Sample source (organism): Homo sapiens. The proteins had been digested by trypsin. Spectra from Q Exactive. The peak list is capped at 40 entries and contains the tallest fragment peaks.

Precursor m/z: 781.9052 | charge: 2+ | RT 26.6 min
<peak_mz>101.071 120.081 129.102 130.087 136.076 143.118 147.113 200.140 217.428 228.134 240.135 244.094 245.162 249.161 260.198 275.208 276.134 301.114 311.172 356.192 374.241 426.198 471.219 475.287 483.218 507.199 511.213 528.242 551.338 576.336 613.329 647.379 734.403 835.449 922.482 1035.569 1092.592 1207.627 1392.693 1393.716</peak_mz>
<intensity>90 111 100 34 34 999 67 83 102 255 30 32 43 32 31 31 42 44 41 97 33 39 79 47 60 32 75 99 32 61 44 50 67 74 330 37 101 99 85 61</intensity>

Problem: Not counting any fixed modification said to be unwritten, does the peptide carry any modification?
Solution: Yes, as follows: carbamidomethylation on the N-terminus.

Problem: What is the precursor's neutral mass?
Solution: Using (m/z − 1.00728) × 2, the mass is 1561.796 Da.

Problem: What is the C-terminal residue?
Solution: Residue: lysine (K).

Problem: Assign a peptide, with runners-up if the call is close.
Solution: [Carbamidomethyl]-IGQDGISTSATTNLK
ID confidence: 85%

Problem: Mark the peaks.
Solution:
| m/z | ion |
|---|---|
| 147.113 | y1 |
| 260.198 | y2 |
| 374.241 | y3 |
| 475.287 | y4 |
| 576.336 | y5 |
| 647.379 | y6 |
| 734.403 | y7 |
| 835.449 | y8 |
| 922.482 | y9 |
| 1035.569 | y10 |
| 1092.592 | y11 |
| 1207.627 | y12 |
| 1392.693 | y14 |
| 228.134 | b2 |
| 356.192 | b3 |
| 471.219 | b4 |
| 528.242 | b5 |
| 129.102 | y1-H2O |
| 130.087 | y1-NH3 |
| 511.213 | b5-NH3 |
| 143.118 | a1 |
| 200.140 | a2 |
| 244.094 | internal QD |
| 301.114 | internal GQD |
| 101.071 | Imm-Q |

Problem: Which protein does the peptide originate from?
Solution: Apolipoprotein B-100 (APOB, P04114), residues 1647 to 1661.

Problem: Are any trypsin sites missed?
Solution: No missed cleavages.

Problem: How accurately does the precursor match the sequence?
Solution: The computed m/z is 781.9047; the error is therefore +0.7 ppm.